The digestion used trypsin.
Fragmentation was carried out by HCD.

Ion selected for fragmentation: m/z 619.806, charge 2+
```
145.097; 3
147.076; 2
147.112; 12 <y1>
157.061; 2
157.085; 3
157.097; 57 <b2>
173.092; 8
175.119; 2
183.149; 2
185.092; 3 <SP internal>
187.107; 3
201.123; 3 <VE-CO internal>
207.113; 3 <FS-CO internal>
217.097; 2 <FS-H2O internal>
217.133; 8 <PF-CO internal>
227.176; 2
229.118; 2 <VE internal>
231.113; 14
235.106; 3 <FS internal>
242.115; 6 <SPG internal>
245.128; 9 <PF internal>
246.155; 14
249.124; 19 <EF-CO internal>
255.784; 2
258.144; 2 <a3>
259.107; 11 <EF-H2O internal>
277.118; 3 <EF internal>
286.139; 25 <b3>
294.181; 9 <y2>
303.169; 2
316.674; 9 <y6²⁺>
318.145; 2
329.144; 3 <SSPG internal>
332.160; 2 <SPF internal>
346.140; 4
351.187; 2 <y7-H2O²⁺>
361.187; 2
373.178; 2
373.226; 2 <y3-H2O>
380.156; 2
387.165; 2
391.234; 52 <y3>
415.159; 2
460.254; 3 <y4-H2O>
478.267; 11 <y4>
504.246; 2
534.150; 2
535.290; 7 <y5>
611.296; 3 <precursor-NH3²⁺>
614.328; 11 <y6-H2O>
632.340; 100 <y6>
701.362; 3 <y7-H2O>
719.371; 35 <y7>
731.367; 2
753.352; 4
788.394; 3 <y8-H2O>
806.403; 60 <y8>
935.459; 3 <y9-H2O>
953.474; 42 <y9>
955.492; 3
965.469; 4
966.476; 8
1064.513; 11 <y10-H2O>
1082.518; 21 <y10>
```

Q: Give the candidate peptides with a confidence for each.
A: GVEFSSPGSPFK
Confidence: 0.99
Not ruled out: none found

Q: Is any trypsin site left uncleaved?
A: No, none.

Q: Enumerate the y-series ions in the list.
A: y1, y2, y3, y4, y5, y6, y7, y8, y9 and y10.

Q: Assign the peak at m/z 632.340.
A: The ion observed at m/z 632.340 is y6. It represents the last 6 residues (PGSPFK), charge 1+.

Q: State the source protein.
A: Lipoprotein (Bd3410, Q6MHX4, Bdellovibrio bacteriovorus), residues 35 to 46.